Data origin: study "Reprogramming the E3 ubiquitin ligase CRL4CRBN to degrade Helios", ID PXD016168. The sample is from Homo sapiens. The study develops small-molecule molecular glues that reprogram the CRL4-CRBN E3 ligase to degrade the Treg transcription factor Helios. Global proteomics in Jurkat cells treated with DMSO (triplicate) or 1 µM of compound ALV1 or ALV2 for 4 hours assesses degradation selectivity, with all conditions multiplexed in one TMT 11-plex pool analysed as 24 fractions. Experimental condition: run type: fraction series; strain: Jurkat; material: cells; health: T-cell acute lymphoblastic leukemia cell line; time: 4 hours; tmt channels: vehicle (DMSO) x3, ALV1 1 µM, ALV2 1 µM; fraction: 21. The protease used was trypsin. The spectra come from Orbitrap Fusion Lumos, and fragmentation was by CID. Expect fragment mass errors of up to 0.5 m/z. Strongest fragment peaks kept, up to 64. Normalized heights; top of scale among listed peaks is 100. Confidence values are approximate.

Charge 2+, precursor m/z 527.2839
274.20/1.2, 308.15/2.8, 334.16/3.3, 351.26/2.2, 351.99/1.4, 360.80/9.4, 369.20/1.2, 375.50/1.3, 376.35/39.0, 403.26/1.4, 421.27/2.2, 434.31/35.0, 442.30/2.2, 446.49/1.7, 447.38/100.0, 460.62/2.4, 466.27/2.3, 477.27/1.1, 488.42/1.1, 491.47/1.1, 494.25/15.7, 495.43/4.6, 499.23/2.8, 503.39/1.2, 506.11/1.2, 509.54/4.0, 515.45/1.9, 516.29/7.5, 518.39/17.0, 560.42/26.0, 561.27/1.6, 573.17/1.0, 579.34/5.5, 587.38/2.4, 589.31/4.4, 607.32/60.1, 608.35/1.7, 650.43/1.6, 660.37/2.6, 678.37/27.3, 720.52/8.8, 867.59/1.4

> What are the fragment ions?
y1 +K(tmt)	376.35
y2 +A	447.38
y3 +I	560.42
y4 +C(cam)	720.52
y4^2+	360.80
y5^2+ +F	434.31
b3 +GEF	334.16
b4 +C(cam)	494.25
b5 +I	607.32
b6 +A	678.37
b5-18	589.31
b6-18	660.37
a4	466.27
a5	579.34
precursor-18^2+	518.39
b4 iso1	495.43
y3 iso1	561.27
b5 iso1	608.35

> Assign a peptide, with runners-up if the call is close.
{"GEFC(cam)IAK(tmt)": "99%"}